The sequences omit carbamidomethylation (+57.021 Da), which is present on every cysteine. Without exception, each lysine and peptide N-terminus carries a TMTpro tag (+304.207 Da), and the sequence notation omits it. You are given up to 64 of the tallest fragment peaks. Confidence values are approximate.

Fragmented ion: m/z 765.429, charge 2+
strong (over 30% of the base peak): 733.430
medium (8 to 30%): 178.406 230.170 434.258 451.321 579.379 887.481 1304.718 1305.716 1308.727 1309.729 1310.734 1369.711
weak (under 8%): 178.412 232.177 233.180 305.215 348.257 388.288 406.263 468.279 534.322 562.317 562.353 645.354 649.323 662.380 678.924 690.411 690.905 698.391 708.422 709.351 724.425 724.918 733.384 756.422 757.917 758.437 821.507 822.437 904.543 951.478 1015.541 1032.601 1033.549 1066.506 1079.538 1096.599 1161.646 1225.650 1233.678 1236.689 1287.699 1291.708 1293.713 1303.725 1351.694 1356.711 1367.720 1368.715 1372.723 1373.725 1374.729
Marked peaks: precursor-64^2 733.430 | y1 451.321 | b1 434.258 | b5-64 887.481 | y2 579.379 | y3 708.422 | b2 562.317 | cleaved tag 305.215 | y4 821.507 | b6-64 1015.541 | precursor-18^2 756.422 | b5 951.478 | y5-64 904.543 | b3-64 645.354 | b4-64 758.437 | y6-64 1032.601 | y3-18 690.411 | b4 822.437 | b6 1079.538 | b3 709.351 | a1 406.263 | a2 534.322 | y2-17 562.353 | y6 1096.599
Best match: EQM(+15.99)LEQK
Posterior probability: 99%
Other candidates: -
Calculated monoisotopic mass: 1528.8416 Da; Share of listed intensity explained: 50%; Bonds covered: 6 of 6; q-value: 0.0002; Protein's organism: Homo sapiens; Residues the ladder does not order: none

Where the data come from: The analysed material came from Homo sapiens. Cleavage enzyme: trypsin. Data were collected with HCD fragmentation on Orbitrap Fusion Lumos.